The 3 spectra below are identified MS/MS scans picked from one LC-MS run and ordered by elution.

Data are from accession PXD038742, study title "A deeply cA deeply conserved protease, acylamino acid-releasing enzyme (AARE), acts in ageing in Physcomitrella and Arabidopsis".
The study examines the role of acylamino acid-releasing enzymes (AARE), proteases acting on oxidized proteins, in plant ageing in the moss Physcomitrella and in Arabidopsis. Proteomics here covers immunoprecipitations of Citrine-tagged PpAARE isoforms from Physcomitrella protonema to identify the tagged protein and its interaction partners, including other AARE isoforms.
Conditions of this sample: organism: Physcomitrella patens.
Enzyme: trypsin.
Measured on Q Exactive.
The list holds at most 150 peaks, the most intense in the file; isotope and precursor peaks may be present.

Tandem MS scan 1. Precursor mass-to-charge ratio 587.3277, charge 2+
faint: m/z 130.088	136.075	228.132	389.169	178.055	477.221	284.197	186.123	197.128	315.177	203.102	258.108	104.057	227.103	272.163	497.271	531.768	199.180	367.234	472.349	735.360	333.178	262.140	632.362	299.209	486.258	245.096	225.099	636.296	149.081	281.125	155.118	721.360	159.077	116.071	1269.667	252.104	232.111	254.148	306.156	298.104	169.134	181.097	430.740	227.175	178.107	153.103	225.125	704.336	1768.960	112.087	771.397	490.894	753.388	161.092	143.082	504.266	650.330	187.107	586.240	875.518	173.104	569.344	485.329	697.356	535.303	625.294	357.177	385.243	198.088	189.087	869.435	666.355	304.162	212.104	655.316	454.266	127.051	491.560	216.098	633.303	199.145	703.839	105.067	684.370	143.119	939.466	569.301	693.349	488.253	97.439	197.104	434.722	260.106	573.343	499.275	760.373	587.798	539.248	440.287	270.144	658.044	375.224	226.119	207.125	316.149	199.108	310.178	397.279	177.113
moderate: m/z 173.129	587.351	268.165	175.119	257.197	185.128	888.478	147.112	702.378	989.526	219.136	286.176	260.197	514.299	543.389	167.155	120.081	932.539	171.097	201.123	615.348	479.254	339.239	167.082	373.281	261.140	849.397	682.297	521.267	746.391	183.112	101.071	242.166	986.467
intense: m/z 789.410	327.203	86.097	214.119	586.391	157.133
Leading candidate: ALTVSSTPLER
Estimated probability: 99%
Runners-up: nothing close
Monoisotopic mass: 1172.6401 Da
Bonds covered: 8 of 10
Fragment annotation: 86.10 imm(L/I); 112.09 imm(R-NH3); 157.13 a2; 175.12 y1; 185.13 b2; 268.17 b3-H2O; 286.18 b3; 304.16 y2; 367.23 b4-H2O; 385.24 b4; 454.27 b5-H2O; 486.26 y9-H2O^2+; 497.27 y4-NH3; 514.30 y4; 615.35 y5; 684.37 y6-H2O; 702.38 y6; 771.40 y7-H2O; 789.41 y7; 888.48 y8; 989.53 y9

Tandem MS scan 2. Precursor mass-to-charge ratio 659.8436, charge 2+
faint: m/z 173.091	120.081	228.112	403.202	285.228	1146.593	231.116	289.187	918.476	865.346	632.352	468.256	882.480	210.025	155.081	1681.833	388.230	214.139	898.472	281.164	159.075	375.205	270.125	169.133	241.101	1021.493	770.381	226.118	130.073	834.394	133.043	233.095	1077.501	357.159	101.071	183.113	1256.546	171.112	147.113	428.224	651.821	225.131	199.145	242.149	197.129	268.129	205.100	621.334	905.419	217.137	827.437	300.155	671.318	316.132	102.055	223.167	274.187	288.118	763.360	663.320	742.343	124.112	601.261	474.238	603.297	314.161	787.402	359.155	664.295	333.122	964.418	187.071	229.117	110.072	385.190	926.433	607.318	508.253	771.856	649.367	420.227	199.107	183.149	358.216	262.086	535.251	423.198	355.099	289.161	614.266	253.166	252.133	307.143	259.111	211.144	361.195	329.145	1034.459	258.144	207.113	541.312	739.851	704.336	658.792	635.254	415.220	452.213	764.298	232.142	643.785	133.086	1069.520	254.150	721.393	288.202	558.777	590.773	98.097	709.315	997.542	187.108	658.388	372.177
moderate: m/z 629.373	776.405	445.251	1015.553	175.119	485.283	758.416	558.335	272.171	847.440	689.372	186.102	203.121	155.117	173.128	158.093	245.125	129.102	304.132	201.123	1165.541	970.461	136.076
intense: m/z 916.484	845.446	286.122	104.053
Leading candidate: ATMVASEAIGNVR
Estimated probability: 99%
Runners-up: nothing close
Monoisotopic mass: 1317.6711 Da
Bonds covered: 11 of 12
Fragment annotation: 102.06 imm(E); 104.05 imm(M); 155.08 b2-H2O; 158.09 y1-NH3; 159.08 int(AS); 171.11 int(VA); 173.09 b2; 175.12 y1; 203.12 int(MV-CO); 205.10 int(TM-CO); 231.12 int(MV); 233.10 int(TM); 242.15 int(AIG); 258.14 int(VAS); 274.19 y2; 286.12 b3-H2O; 288.12 int(ASE); 304.13 b3; 359.16 int(ASEA); 375.21 a4; 385.19 b4-H2O; 388.23 y3; 403.20 b4; 428.22 y4-NH3; 445.25 y4; 474.24 b5; 541.31 y5-NH3; 558.34 y5; 629.37 y6; 758.42 y7; 827.44 y8-H2O; 845.45 y8; 898.47 y9-H2O; 916.48 y9; 997.54 y10-H2O; 1015.55 y10; 1146.59 y11

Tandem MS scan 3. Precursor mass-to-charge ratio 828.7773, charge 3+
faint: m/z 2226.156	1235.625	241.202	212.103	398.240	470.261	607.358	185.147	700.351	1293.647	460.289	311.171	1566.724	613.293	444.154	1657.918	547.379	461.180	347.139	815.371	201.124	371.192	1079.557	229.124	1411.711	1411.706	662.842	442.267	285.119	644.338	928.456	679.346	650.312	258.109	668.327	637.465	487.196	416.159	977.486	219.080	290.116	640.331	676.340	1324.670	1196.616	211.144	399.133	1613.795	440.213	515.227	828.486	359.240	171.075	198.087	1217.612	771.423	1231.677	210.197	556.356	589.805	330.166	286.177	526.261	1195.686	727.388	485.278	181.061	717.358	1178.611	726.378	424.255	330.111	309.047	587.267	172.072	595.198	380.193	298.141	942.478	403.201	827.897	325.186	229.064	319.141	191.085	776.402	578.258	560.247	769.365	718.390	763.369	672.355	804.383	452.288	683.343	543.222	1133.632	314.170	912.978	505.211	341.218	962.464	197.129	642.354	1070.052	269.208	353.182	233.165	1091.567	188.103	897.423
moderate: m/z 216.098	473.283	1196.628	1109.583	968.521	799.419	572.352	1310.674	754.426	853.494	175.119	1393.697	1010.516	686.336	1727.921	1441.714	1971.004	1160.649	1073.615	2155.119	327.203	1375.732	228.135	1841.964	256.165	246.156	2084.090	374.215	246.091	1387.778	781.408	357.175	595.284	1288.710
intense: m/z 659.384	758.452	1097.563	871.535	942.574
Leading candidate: VGAEITDLPNVSGASMALVSVVQAR
Estimated probability: 99%
Runners-up: nothing close
Monoisotopic mass: 2483.3054 Da
Bonds covered: 20 of 24
Fragment annotation: 175.12 y1; 191.09 int(SM-CO); 211.14 int(LP); 212.10 int(PN); 219.08 int(SM); 228.14 b3; 246.16 y2; 258.11 int(GAE); 286.18 int(VSV); 290.12 int(ASM); 311.17 int(PNV); 314.17 int(AEI); 325.19 int(LPN); 327.20 int(VVQ); 330.17 int(ITD); 357.18 b4; 371.19 int(GAEI); 374.22 y3; 398.24 int(VVQA); 403.20 int(SMAL); 424.26 int(LPNV); 440.21 int(DLPN); 442.27 a5; 470.26 b5; 473.28 y4; 526.26 int(PNVSGA); 572.35 y5; 642.35 y6-NH3; 659.38 y6; 668.33 b7-H2O; 686.34 b7; 758.45 y7; 771.42 a8; 781.41 b8-H2O; 799.42 b8; 871.54 y8; 942.57 y9; 1010.52 b10; 1073.62 y10; 1091.57 b11-H2O; 1109.58 b11; 1160.65 y11; 1178.61 b12-H2O; 1196.62 b12; 1231.68 y12; 1235.63 b13-H2O; 1288.71 y13; 1324.67 b14; 1375.73 y14; 1393.70 b15-H2O; 1411.71 b15; 1613.80 b17
Apparently also in the isolation window: TNMNVEDVFFTIAR (2+, m/z 828.91): 216.10 b2; 347.14 b3; 359.24 y3; 460.29 y4; 461.18 b4; 560.25 b5; 607.36 y5; 754.43 y6; 853.49 y7; 968.52 y8; 1097.56 y9; 1196.63 y10; 1310.67 y11; 1441.71 y12